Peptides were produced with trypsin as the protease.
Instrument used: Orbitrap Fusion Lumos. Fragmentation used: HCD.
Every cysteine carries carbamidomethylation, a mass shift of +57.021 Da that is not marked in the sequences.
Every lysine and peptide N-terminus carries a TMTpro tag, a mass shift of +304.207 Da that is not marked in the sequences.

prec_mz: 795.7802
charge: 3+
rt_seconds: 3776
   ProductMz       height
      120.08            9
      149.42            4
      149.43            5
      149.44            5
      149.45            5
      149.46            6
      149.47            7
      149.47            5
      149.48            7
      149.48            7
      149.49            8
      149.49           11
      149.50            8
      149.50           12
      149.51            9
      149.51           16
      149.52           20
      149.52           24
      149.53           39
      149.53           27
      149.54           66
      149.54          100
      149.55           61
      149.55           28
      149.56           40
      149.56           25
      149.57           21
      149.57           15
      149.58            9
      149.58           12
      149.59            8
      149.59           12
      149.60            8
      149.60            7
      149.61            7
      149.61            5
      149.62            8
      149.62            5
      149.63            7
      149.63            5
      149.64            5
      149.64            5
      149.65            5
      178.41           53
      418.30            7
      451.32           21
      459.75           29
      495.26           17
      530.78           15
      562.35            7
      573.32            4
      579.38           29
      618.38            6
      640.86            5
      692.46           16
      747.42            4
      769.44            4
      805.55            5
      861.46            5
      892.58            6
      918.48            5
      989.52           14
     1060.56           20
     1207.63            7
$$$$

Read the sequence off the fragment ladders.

From precursor m/z 795.7802 and charge 3+, the neutral mass comes to 2384.319 Da.

y ions in order from the C-terminus, measured from water plus a proton (19.018):
y1 451.32: +432.30 = K(+304.21)
y2 579.38: +128.06 = Q
y3 692.46: +113.08 = L/I
y4 805.55: +113.09 = L/I
y5 892.58: +87.03 = S
Delta (MH+ - last y): 1492.75 = an unread stretch

b series, read from the N-terminus, starting from a proton (1.007):
b1 418.30: +417.29 = L/I with the terminal +304.21
b3 618.38: +200.08 = a gap that may be A + E (this step gives no order)
b4 747.42: +129.04 = E
b5 861.46: +114.04 = N
b6 918.48: +57.02 = G
b7 989.52: +71.04 = A
b8 1060.56: +71.04 = A
b9 1207.63: +147.07 = F

The complement of y 892.58 lies 286.12 from b 1207.63: an unread stretch

What the steps support is L[200.08 Da]ENGAAF[286.12 Da]SLLQK; they leave the rest open. L = Leu or Ile.

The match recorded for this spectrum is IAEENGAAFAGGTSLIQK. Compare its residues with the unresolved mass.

- AE: calculated 200.080, observed 200.08
- AGGT: calculated 286.128, observed 286.12
Calculated mass 2384.320 Da; observed 2384.319 Da.

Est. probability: 0.99
Assigned peaks: y1 at 451.32; y2 at 579.38; y3 at 692.46; y4 at 805.55; y5 at 892.58; b1 at 418.30; b3 at 618.38; b4 at 747.42; b5 at 861.46; b6 at 918.48; b7 at 989.52; b8 at 1060.56; b9 at 1207.63; y2-NH3 at 562.35; F immonium at 120.08